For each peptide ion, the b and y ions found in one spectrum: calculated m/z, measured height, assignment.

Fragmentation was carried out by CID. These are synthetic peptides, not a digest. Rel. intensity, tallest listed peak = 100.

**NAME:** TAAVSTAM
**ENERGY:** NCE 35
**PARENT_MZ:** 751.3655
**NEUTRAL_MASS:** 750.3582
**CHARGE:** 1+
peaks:
244.129: 5 (b(3)); 343.198: 19 (b(4)); 409.175: 16 (y(4)); 430.230: 16 (b(5));
508.244: 16 (y(5)); 531.277: 30 (b(6)); 579.281: 12 (y(6)); 602.314: 100 (b(7))

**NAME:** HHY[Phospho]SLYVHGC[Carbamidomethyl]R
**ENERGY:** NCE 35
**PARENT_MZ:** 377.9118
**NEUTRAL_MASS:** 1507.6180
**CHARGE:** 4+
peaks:
138.066: 14 (b(2)(2+)); 173.390: 3 (b(3)(3+)); 175.119: 15 (y(1)); 196.589: 6 (y(3)(2+));
240.095: 2 (b(5)(3+)); 259.581: 12 (b(3)(2+)); 264.459: 4 (y(6)(3+)); 265.119: 36 (y(4)(2+));
275.125: 35 (b(2)); 294.450: 10 (b(6)(3+)); 302.153: 3 (y(7)(3+)); 303.097: 19 (b(4)(2+));
314.653: 12 (y(5)(2+)); 327.472: 10 (b(7)(3+)); 331.164: 7 (y(8)(3+)); 335.150: 11 (y(2));
359.639: 41 (b(5)(2+)); 373.159: 8 (b(8)(3+)); 392.171: 71 (y(3)); 396.185: 40 (y(6)(2+));
412.174: 3 (y(9)(3+)); 441.171: 22 (b(6)(2+)); 445.509: 100 (b(10)(3+)); 452.727: 99 (y(7)(2+));
457.860: 7 (y(10)(3+)); 490.705: 13 (b(7)(2+)); 496.243: 24 (y(8)(2+)); 518.155: 5 (b(3));
529.230: 24 (y(4)); 587.745: 2 (b(9)(2+)); 605.187: 6 (b(4)); 617.757: 18 (y(9)(2+));
628.298: 6 (y(5)); 718.271: 7 (b(5)); 791.362: 2 (y(6)); 881.334: 10 (b(6))

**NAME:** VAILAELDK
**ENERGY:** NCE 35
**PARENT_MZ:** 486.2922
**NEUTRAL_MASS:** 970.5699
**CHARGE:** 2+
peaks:
147.113: 3 (y(1)); 171.113: 26 (b(2)); 262.140: 5 (y(2)); 284.197: 31 (b(3));
288.155: 2 (y(5)(2+)); 375.224: 6 (y(3)); 397.281: 22 (b(4)); 401.239: 52 (y(7)(2+));
436.758: 4 (y(8)(2+)); 468.318: 53 (b(5)); 504.266: 15 (y(4)); 575.304: 62 (y(5));
597.361: 4 (b(6)); 688.388: 77 (y(6)); 710.445: 6 (b(7)); 801.472: 100 (y(7));
825.472: 7 (b(8)); 872.509: 11 (y(8))

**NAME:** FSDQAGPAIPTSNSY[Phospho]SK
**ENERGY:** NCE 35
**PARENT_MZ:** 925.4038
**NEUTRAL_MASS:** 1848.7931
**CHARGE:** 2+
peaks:
477.174: 1 (y(3)); 478.193: 1 (b(4)); 549.230: 4 (b(5)); 564.207: 2 (y(4));
606.252: 3 (b(6)); 678.249: 2 (y(5)); 750.840: 2 (y(14)(2+)); 765.281: 3 (y(6));
774.342: 4 (b(8)); 808.354: 2 (y(15)(2+)); 851.870: 3 (y(16)(2+)); 866.329: 2 (y(7));
887.426: 44 (b(9)); 963.382: 100 (y(8)); 1076.466: 10 (y(9)); 1085.526: 2 (b(11));
1147.503: 1 (y(10)); 1172.558: 1 (b(12)); 1244.556: 14 (y(11)); 1286.601: 1 (b(13));
1301.577: 19 (y(12)); 1372.614: 5 (y(13)); 1373.633: 2 (b(14)); 1616.663: 1 (b(15))

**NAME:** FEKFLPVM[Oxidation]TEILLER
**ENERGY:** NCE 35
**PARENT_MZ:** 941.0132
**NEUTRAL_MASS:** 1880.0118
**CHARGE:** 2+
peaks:
405.213: 5 (b(3)); 417.246: 2 (y(3)); 530.330: 2 (y(4)); 552.282: 16 (b(4));
608.834: 2 (y(10)(2+)); 643.414: 3 (y(5)); 665.366: 39 (b(5)); 772.456: 1 (y(6));
802.958: 21 (y(13)(2+)); 861.487: 2 (b(7)); 867.479: 2 (y(14)(2+)); 873.504: 3 (y(7));
1020.539: 3 (y(8)); 1119.608: 2 (y(9)); 1216.661: 100 (y(10)); 1329.745: 20 (y(11));
1464.781: 1 (b(12)); 1476.813: 11 (y(12))

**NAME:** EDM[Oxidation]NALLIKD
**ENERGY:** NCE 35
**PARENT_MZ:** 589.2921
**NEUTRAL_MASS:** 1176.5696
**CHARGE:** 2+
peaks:
245.077: 12 (b(2)); 262.140: 100 (y(2)); 375.224: 44 (y(3)); 467.257: 6 (y(8)(2+));
488.308: 61 (y(4)); 506.155: 2 (b(4)); 522.773: 43 (b(9)(2+)); 524.771: 2 (y(9)(2+));
577.192: 12 (b(5)); 601.392: 24 (y(5)); 672.429: 56 (y(6)); 690.276: 6 (b(6));
786.472: 28 (y(7)); 803.360: 10 (b(7)); 916.444: 54 (b(8)); 933.507: 4 (y(8))

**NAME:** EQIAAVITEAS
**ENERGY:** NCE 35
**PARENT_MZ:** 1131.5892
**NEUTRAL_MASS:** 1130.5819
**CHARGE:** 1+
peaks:
513.267: 3 (b(5)); 612.335: 16 (b(6)); 725.419: 28 (b(7)); 826.467: 9 (b(8));
955.509: 37 (b(9)); 1026.547: 100 (b(10))

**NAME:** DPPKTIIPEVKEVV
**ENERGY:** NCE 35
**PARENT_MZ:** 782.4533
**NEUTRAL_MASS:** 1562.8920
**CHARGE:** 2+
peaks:
573.361: 1 (y(5)); 652.366: 1 (b(6)); 674.380: 2 (b(12)(2+)); 676.413: 2 (y(12)(2+));
723.914: 9 (b(13)(2+)); 724.940: 100 (y(13)(2+)); 765.451: 5 (b(7)); 799.456: 4 (y(7));
912.540: 1 (y(8)); 1090.614: 2 (b(10))

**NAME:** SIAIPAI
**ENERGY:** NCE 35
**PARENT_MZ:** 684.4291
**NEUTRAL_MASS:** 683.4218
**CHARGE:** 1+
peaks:
201.123: 2 (b(2)); 203.139: 1 (y(2)); 272.160: 9 (b(3)); 300.192: 100 (y(3));
385.245: 18 (b(4)); 413.276: 4 (y(4)); 482.297: 4 (b(5)); 484.313: 4 (y(5));
553.334: 15 (b(6))